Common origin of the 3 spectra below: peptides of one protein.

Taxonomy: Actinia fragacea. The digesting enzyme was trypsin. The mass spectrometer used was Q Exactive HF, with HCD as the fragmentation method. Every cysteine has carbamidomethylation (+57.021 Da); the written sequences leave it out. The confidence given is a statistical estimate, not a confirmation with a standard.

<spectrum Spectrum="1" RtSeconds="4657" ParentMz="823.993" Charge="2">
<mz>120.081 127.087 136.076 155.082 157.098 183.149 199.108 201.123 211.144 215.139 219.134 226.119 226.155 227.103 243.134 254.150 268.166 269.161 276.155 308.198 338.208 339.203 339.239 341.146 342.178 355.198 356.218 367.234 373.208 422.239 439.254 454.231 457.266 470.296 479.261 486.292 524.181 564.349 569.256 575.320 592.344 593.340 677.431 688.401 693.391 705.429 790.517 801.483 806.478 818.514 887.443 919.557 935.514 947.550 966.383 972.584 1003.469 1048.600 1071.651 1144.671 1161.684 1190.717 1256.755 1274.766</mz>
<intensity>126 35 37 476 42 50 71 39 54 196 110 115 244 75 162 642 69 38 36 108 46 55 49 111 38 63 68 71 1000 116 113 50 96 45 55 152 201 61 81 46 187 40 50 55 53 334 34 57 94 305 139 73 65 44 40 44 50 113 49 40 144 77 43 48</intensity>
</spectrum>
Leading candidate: ELITPPLNGLILPGVT [very strong, 99%]
Peak annotations: 201.123 y2-H2O, 215.139 a2, 219.134 y2, 243.134 b2, 254.150 internal PGV, 268.166 internal LPG, 276.155 y3, 308.198 internal PPL, 338.208 b3-H2O, 355.198 y4-H2O, 356.218 b3, 367.234 internal LPGV, 373.208 y4, 422.239 internal PPLN, 439.254 b4-H2O, 457.266 b4, 479.261 internal PPLNG, 486.292 y5, 592.344 internal PPLNGL, 935.514 b9, 1048.600 b10, 1144.671 b11-NH3, 1161.684 b11, 1190.717 y12, 1256.755 b12-H2O, 1274.766 b12

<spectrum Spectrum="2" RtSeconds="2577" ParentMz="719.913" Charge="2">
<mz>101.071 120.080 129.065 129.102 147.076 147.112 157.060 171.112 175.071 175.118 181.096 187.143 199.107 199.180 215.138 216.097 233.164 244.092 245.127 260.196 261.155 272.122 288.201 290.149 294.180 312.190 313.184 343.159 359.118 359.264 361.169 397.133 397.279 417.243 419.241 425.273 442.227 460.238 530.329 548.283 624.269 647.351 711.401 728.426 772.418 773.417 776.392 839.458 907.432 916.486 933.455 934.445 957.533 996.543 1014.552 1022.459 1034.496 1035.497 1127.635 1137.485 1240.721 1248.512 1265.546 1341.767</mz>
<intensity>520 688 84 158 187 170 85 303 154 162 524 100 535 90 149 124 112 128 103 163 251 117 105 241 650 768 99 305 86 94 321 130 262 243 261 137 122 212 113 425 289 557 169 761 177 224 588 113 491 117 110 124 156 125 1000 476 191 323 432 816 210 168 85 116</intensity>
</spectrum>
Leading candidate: PTLIGTQPTLGVNK [very strong, 99%]
Peak annotations: 101.071 immonium Q, 129.102 y1-H2O, 147.112 y1, 171.112 a2, 181.096 b2-H2O, 199.107 b2, 261.155 y2, 294.180 b3-H2O, 312.190 b3, 397.279 a4, 417.243 y4, 425.273 b4, 530.329 y5, 711.401 b7, 728.426 y7, 839.458 y8-NH3, 957.533 y9, 996.543 y10-H2O, 1014.552 y10, 1127.635 y11, 1240.721 y12, 1341.767 y13

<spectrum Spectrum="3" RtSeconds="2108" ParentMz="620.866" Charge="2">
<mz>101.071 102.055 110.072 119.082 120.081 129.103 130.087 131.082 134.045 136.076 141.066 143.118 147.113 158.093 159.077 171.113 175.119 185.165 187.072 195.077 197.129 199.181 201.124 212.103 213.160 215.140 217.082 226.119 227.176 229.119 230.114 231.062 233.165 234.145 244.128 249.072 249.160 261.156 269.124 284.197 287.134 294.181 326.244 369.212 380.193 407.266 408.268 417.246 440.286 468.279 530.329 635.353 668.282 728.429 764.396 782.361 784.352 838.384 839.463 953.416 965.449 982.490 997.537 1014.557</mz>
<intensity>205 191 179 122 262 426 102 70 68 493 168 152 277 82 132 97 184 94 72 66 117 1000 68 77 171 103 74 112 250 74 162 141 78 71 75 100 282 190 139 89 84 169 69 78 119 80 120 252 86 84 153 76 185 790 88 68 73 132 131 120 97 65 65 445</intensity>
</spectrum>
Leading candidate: LIGTQPTLGVNK [very strong, 99%]
Peak annotations: 101.071 immonium Q, 129.103 y1-H2O, 130.087 y1-NH3, 147.113 y1, 199.181 a2, 227.176 b2, 244.128 y2-NH3, 261.156 y2, 269.124 internal GTQ-H2O, 284.197 b3, 287.134 internal GTQ, 369.212 internal PTLG, 417.246 y4, 468.279 internal PTLGV, 530.329 y5, 728.429 y7, 839.463 y8-NH3, 997.537 y10-NH3, 1014.557 y10

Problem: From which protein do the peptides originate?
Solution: Branched-chain-amino-acid aminotransferase (LOC116306378, A0A6P8J2J0, Actinia tenebrosa).

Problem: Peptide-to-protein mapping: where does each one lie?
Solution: PTLIGTQPTLGVNK (67-80), LIGTQPTLGVNK (69-80), ELITPPLNGLILPGVT (178-193).

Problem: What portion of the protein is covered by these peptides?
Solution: Residues covered: 30; residues in the protein: 232; coverage: 13%.